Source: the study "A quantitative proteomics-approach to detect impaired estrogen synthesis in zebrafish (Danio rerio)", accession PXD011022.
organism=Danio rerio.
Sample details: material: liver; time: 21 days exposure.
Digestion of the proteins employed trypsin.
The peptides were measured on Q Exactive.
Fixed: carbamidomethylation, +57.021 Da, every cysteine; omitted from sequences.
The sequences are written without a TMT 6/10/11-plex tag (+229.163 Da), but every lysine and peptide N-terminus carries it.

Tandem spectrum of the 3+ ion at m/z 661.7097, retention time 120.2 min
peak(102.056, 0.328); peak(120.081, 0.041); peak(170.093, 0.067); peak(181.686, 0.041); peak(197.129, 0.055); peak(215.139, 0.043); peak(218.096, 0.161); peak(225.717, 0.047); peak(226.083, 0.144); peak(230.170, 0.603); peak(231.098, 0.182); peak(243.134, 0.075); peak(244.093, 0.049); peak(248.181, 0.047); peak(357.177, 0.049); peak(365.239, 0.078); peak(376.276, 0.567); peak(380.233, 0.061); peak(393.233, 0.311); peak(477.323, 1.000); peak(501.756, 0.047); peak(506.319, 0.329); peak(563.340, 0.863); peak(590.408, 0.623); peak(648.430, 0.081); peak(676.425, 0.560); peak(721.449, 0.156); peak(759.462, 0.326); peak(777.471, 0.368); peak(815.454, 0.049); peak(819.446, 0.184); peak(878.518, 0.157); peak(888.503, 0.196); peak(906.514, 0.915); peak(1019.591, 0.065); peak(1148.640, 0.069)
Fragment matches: immonium E = 102.056, internal-IT-H2O = 197.129, internal-IT = 215.139, internal-EN-H2O = 226.083, tag ion = 230.170, internal-TE = 231.098, internal-EL = 243.134, internal-EN = 244.093, internal-LEN = 357.177, a1 = 365.239, y1 = 376.276, b1 = 393.233, y2 = 477.323, b2 = 506.319, b3 = 563.340, y3 = 590.408, a4 = 648.430, b4 = 676.425, y4 = 721.449, b5-H2O = 759.462, b5 = 777.471, a6 = 878.518, b6-H2O = 888.503, b6 = 906.514, b7 = 1019.591, b8 = 1148.640
Suggested sequence: YIGITELENMLTK (99%)
Chemical formula: C84[13C]8H153N17[15N]2O26S
Monoisotopic mass: 1982.1164 Da
Protein's organism: Danio rerio
Order taken from the database: none